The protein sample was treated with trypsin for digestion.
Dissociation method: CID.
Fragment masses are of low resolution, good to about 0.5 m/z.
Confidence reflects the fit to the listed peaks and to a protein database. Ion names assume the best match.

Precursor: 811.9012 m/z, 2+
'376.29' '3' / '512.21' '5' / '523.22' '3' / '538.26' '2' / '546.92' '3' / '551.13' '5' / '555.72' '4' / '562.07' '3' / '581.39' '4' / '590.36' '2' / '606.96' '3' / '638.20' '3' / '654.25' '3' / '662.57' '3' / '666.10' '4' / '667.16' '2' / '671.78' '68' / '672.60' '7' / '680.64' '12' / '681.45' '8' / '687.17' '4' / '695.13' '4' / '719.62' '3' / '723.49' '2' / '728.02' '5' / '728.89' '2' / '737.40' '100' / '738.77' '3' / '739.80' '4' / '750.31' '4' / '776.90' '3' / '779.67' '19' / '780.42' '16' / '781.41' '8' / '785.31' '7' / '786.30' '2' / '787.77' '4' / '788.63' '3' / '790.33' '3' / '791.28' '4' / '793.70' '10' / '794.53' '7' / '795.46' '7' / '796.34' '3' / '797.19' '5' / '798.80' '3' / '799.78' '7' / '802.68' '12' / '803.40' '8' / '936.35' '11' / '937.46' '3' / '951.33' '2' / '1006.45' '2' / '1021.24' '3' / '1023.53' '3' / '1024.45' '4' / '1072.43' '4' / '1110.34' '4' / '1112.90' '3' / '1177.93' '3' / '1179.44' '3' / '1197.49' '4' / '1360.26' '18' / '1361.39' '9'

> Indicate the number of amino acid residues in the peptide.
Its length is 13 residues.

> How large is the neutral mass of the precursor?
A neutral mass of 1621.788 Da follows from (m/z − 1.00728) × 2.

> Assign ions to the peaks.
1360.26	b11
780.42	a6
802.68	precursor-H2O++
936.35	b7
1361.39	b11 M+1
797.19	y7-H2O
551.13	b3
695.13	b5
1197.49	b10
1072.43	y10
687.17	y6
1110.34	b9
790.33	b6-H2O
937.46	b7 M+1
1179.44	b10-H2O
523.22	a3
638.20	b4
1023.53	b8
1006.45	b8-NH3

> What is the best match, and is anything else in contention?
(tmt)-SAYSGLQSSSYLM
Probability: 0.99

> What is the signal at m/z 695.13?
m/z 695.13 is due to b5, that is, the first 5 residues (SAYSG), charge 1+.

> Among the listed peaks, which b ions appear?
b3, b4, b5, b7, b8, b9, b10 and b11.

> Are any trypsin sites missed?
Count: 0.

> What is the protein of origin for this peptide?
Neurofilament light polypeptide (Nefl, P08551, Mus musculus), residues 423 to 435.